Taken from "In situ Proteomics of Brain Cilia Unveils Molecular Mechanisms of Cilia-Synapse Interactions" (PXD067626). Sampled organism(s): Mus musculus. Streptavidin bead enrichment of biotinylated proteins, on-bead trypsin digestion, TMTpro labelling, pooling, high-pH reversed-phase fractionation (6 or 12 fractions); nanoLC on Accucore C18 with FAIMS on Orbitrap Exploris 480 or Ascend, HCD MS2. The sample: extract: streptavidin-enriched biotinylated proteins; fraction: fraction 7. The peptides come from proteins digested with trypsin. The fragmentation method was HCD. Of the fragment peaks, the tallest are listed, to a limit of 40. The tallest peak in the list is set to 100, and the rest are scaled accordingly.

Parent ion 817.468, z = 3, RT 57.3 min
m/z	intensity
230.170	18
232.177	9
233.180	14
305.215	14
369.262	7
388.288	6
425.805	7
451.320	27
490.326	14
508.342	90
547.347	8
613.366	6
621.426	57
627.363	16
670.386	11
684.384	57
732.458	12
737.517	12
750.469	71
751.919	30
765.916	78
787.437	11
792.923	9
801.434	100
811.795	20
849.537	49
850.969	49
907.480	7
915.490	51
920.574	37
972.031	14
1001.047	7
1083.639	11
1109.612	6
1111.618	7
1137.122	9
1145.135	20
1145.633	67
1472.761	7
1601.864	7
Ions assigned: 801.434 b(8) 2+, 508.342 y(2), 765.916 b(7) 2+, 750.469 y(4), 684.384 b(6) 2+, 621.426 y(3), 915.490 b(10) 2+, 849.537 y(5), 850.969 b(9) 2+, 920.574 y(6), 451.320 y(1), 811.795 prec-NH3 3+, 627.363 b(5) 2+, 972.031 b(11) 2+, 490.326 b(3) 2+, 305.215 cleaved tag, 737.517 b(1), 732.458 y(4)-H2O, 1083.639 y(7), 792.923 b(8)-NH3 2+, 547.347 b(4) 2+, 425.805 b(2) 2+, 369.262 b(1) 2+, 1601.864 b(8)
Suggested sequence: (tmtpro)-K(tmtpro)LENC(cam)NYAVELGK(tmtpro) [65%] / (tmtpro)-K(tmtpro)IENC(cam)NYAVELGK(tmtpro) [35%]
Mass alone cannot separate the I and L versions.
Precursor neutral mass: 2449.382 Da